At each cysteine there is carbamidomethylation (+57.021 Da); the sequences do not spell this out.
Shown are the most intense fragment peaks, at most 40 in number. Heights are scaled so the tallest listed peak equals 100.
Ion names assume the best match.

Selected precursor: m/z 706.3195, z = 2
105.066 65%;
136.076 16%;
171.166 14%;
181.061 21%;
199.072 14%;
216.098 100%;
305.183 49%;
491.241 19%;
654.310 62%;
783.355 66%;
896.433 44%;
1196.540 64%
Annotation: 136.076 imm(Y), 199.072 b(2)-NH3, 216.098 b(2), 305.183 y(3), 491.241 y(5), 654.310 y(6), 783.355 y(7), 896.433 y(8), 1196.540 y(11)
Best hit: SQGDQIEYGETGK
Certainty: 0.99
Other possibilities: none found
Mods: none
Elemental formula: C58H90N16O25
Calculated mass: 1410.6263 Da
Precursor mass error: -1.3 ppm
Backbone bonds with an ion: 6 of 12
Observed mass: 1410.624 Da
Residues the ladder does not order: S1-Q2, G3-Q5, G9-E10, T11-K13

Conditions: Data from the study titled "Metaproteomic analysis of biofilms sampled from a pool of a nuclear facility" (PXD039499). Recorded for this sample: organism: biofilm bacterial community (Sphingomonas, Caulobacter, Acidovorax); material: biofilm scraped from pool wall; setting: storage pool for radioactive materials in a nuclear facility. Proteolytic enzyme: trypsin. Note that the instrument was Q Exactive HF.